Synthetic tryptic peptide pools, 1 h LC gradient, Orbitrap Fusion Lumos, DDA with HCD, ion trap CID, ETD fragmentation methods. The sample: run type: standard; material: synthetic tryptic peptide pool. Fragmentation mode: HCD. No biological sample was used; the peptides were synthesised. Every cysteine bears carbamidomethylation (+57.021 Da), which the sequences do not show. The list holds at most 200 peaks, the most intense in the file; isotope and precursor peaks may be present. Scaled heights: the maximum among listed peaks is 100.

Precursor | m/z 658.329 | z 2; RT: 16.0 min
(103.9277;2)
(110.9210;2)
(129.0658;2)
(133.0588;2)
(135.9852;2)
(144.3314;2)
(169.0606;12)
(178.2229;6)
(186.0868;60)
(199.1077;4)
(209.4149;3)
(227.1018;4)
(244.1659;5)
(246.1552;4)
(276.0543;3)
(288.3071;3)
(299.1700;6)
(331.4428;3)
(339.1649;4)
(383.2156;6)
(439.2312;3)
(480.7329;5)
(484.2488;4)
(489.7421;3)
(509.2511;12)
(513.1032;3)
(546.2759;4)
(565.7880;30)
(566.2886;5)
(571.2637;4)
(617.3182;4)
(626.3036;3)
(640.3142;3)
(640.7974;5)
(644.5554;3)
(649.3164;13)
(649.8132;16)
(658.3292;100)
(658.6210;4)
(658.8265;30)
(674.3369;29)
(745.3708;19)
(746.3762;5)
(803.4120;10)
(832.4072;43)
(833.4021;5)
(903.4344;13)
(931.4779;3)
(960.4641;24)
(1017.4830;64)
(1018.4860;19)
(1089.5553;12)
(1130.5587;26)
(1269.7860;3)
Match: GQLGGASAGAYHAR
Posterior probability: 99%
Calculated mass: 1314.6429 Da; Matched intensity: 85%; Termini: one end was not made by the enzyme
Assignments:
- GA internal, 129.0658
- b2-NH3, 169.0606
- b2, 186.0868
- y2, 246.1552
- b3, 299.1700
- b4-NH3, 339.1649
- y3, 383.2156
- y10^2+, 480.7329
- b6, 484.2488
- y11^2+, 509.2511
- y4, 546.2759
- y12^2+, 565.7880
- y12^2+ 13C, 566.2886
- y5, 617.3182
- precursor-H2O^2+, 649.3164
- precursor-NH3^2+, 649.8132
- precursor^2+, 658.3292
- precursor^2+ 13C, 658.8265
- y6, 674.3369
- y7, 745.3708
- y7 13C, 746.3762
- y8, 832.4072
- y8 13C, 833.4021
- y9, 903.4344
- y10, 960.4641
- y11, 1017.4830
- y11 13C, 1018.4860
- y12, 1130.5587